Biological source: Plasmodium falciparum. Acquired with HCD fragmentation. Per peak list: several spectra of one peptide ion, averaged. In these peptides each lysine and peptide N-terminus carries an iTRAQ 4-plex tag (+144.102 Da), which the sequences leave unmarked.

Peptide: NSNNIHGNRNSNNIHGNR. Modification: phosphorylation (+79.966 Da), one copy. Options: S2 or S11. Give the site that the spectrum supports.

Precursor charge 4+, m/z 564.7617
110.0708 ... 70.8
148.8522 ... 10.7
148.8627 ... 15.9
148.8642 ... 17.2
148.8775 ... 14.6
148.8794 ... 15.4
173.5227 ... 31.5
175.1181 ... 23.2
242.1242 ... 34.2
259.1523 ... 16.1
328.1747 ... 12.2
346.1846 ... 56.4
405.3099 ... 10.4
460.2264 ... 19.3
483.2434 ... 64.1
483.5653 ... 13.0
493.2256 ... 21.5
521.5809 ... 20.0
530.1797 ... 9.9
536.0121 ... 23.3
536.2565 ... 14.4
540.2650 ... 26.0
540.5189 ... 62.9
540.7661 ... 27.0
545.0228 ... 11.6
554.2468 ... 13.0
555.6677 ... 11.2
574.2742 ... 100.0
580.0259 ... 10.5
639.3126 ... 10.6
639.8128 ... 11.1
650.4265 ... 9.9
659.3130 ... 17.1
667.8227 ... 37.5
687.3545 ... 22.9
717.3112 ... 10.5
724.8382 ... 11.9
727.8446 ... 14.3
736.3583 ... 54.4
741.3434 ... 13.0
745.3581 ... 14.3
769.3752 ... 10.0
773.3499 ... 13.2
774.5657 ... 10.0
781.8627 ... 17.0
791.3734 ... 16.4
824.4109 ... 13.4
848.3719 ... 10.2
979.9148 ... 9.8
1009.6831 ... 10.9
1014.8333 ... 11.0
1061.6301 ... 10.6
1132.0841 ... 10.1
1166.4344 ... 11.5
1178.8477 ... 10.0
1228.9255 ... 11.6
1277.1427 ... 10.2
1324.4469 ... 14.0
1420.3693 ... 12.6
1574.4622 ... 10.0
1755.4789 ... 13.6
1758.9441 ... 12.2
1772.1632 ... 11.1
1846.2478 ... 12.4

Checked against b3 at 460.2264, b4 at 574.2742 and b5 at 687.3545: S11 fits, no fit for S2. The site of modification is S11; the peptide is NSNNIHGNRNS(+79.97)NNIHGNR.

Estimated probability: 0.99
Assigned peaks:
175.1181 y1
483.2434 y4
242.1242 y4 2+
259.1523 b1
346.1846 b2
460.2264 b3
574.2742 b4
687.3545 b5
824.4109 b6
554.2468 b13 3+
639.3126 y11-H3PO4 2+
736.3583 y13-H3PO4 2+
328.1747 b2-H2O
667.8227 b11-H3PO4 2+
724.8382 b12-H3PO4 2+
781.8627 b13-H3PO4 2+
540.2650 precursor-H3PO4 4+
110.0708 immonium H
540.5189 precursor-H3PO4 4+ 13C
540.7661 precursor-H3PO4 4+ 13C2
639.8128 y11-H3PO4 2+ 13C